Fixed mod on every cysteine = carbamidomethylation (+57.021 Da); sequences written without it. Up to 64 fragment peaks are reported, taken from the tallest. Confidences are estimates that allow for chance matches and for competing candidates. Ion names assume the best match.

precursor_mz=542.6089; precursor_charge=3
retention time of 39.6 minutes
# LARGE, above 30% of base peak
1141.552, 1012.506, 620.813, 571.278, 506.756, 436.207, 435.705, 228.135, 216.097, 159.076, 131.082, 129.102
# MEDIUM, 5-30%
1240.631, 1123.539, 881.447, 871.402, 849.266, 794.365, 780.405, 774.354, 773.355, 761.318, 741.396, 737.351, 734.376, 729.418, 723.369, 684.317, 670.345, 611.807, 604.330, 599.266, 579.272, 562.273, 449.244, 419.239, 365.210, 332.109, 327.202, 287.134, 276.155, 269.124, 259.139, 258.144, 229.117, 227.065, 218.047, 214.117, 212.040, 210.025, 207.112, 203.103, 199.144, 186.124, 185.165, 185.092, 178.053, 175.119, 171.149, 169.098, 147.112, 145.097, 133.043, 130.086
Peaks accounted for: [(147.112, "y1 +K"), (276.155, "y2 +E"), (203.103, "y3++ +E"), (604.330, "y5 +KA"), (741.396, "y6 +H"), (449.244, "y8++ +GV"), (1012.506, "y9 +N(+0.98)"), (506.756, "y9++"), (1141.552, "y10 +E"), (571.278, "y10++"), (1240.631, "y11 +V"), (620.813, "y11++"), (670.345, "y12++ +V"), (734.376, "y14++ +GA"), (159.076, "b2 +SA"), (216.097, "b3 +G"), (287.134, "b4 +A"), (129.102, "y1-H2O"), (130.086, "y1-NH3"), (258.144, "y2-H2O"), (723.369, "y6-H2O"), (1123.539, "y10-H2O"), (562.273, "y10-H2O++"), (611.807, "y11-H2O++"), (269.124, "b4-H2O"), (131.082, "a2"), (259.139, "a4"), (171.149, "VV-CO internal"), (199.144, "VV internal"), (228.135, "GAV internal"), (229.117, "VE internal"), (327.202, "GAVV internal")]
Best candidate: SAGAVVEN(+0.98)GVHKAEEK (confidence 99%)
Modified residues: deamidation on N8
Elemental formula: C68H112N20O26
Calculated monoisotopic mass: 1624.8057 Da
Error: -0.5 ppm
Bonds covered: 12 of 15
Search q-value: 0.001
Precursor neutral mass: 1624.805 Da
Order not fixed by the main ion series: S1-A2, G9-V10, K12-A13

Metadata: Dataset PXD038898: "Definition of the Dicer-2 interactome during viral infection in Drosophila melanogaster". Source organism: Drosophila melanogaster. Conditions of this sample: material: whole adult flies; extract: anti-GFP immunoprecipitate. The peptides come from proteins digested with trypsin. Run on Q Exactive.